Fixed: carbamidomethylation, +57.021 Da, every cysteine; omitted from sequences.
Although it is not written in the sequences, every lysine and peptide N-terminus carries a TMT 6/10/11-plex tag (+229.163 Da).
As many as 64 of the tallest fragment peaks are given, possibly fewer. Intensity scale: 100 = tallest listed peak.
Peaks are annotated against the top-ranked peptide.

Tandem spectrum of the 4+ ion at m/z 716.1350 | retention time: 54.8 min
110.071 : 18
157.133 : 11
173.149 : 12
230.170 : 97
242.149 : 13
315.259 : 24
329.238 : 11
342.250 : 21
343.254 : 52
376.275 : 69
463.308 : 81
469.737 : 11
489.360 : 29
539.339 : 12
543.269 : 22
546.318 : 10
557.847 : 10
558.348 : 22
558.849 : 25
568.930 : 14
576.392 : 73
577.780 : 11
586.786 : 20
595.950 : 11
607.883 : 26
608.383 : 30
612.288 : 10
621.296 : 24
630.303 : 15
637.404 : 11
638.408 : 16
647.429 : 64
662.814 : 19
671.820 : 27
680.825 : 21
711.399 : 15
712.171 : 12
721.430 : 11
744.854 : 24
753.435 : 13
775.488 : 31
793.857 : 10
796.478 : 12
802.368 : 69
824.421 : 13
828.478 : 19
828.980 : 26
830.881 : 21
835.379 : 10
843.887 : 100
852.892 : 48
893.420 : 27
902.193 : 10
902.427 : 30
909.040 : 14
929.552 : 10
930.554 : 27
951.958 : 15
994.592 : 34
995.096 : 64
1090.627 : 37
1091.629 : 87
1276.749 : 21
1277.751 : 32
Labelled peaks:
110.071  immonium H
230.170  intact tag
242.149  int. LQ
376.275  y1
463.308  y2
469.737  b7^2
543.269  b8^2
576.392  y3
577.780  b9-18^2
586.786  b9^2
621.296  b10-18^2
630.303  b10^2
647.429  y4
671.820  b11-18^2
680.825  b11^2
744.854  b12^2
775.488  y5
793.857  b13-17^2
802.368  b13^2
824.421  b5
843.887  b14-18^2
852.892  b14^2
893.420  b15-18^2
902.427  b15^2
951.958  b16^2
Candidates, best first:
* QQNSHGGFSSTQDTVVALQALSK [99%]
Modifications: only the fixed ones
Calculated monoisotopic mass: 2860.5085 Da
Matched intensity: 52%
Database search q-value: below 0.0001
From protein: Pregnancy zone protein (Pzp, Q61838)
Organism: Mus musculus
Precursor neutral mass: 2860.511 Da
Residues the ladder does not order: Q1-H5, A17-L18

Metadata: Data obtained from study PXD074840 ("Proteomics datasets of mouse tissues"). This one is from Mus musculus. Conditions of this sample: strain: C57BL/6N; sex: male and female mixed in TMT set. Proteolysis was carried out with trypsin. Tandem mass spectra were obtained on Orbitrap Exploris 240 by means of HCD fragmentation.